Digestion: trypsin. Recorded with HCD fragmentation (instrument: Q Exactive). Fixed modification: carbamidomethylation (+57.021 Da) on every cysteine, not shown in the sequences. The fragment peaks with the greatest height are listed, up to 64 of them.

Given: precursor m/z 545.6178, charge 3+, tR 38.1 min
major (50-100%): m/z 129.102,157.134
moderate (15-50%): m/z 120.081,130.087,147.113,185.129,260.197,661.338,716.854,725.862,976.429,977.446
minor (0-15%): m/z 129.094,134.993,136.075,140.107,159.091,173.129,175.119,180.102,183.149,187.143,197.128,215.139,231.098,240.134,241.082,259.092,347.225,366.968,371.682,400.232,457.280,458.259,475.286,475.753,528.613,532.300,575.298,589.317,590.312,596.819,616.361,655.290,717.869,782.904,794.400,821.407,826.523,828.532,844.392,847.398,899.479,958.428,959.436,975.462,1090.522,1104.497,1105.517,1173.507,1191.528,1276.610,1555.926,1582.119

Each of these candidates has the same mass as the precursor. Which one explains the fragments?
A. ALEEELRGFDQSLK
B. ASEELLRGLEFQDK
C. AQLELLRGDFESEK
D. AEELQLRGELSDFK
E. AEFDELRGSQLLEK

Best fit: A
The matched b and y ions number 12 for A, 1 for B, 1 for C, 3 for D and 2 for E.

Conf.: firm
Peaks accounted for: [(147.113, "y1"), (260.197, "y2"), (347.225, "y3"), (475.286, "y4"), (590.312, "y5"), (794.400, "y7"), (475.753, "y8²⁺"), (532.300, "y9²⁺"), (596.819, "y10²⁺"), (661.338, "y11²⁺"), (725.862, "y12²⁺"), (185.129, "b2"), (129.102, "y1-H2O"), (130.087, "y1-NH3"), (457.280, "y4-H2O"), (458.259, "y4-NH3"), (716.854, "y12-H2O²⁺"), (157.134, "a2"), (231.098, "internal EE-CO"), (241.082, "internal EE-H2O"), (259.092, "internal EE"), (120.081, "immonium F")]